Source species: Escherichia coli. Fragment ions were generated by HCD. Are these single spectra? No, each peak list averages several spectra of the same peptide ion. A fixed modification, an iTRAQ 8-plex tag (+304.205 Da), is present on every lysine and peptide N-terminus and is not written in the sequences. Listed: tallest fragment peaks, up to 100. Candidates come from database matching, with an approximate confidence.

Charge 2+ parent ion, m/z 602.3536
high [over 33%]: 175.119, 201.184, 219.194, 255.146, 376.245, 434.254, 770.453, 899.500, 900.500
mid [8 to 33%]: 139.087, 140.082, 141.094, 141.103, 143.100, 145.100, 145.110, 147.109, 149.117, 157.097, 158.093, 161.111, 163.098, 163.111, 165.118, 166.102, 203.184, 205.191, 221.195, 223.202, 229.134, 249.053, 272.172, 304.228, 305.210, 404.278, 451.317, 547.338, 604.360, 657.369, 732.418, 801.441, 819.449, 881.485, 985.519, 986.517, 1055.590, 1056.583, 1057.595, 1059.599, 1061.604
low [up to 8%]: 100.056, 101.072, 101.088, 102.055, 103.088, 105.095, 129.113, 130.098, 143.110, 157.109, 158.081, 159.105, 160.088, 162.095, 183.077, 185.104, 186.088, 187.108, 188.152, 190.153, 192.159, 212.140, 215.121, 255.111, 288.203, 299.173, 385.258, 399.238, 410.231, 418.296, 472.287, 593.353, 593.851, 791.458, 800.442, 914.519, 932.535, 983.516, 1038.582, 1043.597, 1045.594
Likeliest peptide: ELGQSLPR
Estimated confidence: secure, 99%
Matched intensity: 31% | Bond coverage: 7 of 7
Explained peaks: imm(Q) 101.072, imm(E) 102.055, imm(R) 129.113, y1-H2O 157.109, y1-NH3 158.093, y1 175.119, y2-NH3 255.146, y2 272.172, LGQ internal 299.173, intact tag 305.210, y3 385.258, b1 434.254, y4 472.287, b2 547.338, precursor-H2O²⁺ 593.353, precursor-H2O²⁺ iso1 593.851, b3 604.360, y6 657.369, b4 732.418, y7 770.453, a5 791.458, b5-H2O 801.441, b5 819.449, b6-H2O 914.519, b6 932.535